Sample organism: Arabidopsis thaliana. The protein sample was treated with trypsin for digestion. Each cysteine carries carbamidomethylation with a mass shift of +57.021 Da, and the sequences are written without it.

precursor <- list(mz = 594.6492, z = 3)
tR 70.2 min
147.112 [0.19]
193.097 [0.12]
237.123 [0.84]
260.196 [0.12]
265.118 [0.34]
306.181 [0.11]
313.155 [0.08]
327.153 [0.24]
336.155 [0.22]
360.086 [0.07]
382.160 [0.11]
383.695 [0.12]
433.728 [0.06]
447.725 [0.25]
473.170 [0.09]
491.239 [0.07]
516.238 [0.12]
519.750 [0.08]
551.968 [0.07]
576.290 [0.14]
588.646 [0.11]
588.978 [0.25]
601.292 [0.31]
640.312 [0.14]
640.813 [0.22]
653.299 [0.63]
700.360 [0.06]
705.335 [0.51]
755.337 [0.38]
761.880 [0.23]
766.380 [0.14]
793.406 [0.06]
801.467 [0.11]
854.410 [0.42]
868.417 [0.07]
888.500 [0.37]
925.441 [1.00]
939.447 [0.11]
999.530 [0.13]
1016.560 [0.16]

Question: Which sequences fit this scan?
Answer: ERTEHIQSGLEELIK
Confidence: secure, 98%

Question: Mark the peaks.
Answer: 147.112 [y1] | 260.196 [y2] | 327.153 [b5^2+] | 383.695 [b6^2+] | 447.725 [b7^2+] | 491.239 [b8^2+] | 516.238 [b4] | 519.750 [b9^2+] | 576.290 [b10^2+] | 588.646 [precursor-H2O^3+] | 588.978 [precursor-NH3^3+] | 640.813 [b11^2+] | 653.299 [b5] | 705.335 [b12^2+] | 761.880 [b13^2+] | 766.380 [b6] | 801.467 [y7] | 888.500 [y8] | 999.530 [y9-NH3] | 1016.560 [y9]

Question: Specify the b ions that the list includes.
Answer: b4, b5, b6, b7, b8, b9, b10, b11, b12 and b13.

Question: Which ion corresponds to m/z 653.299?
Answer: m/z 653.299, ion b5, the first 5 residues (ERTEH), charge 1+.

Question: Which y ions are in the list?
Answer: y1, y2, y7, y8 and y9.

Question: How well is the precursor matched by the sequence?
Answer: The m/z calculates to 594.6513, so the error is -3.5 ppm.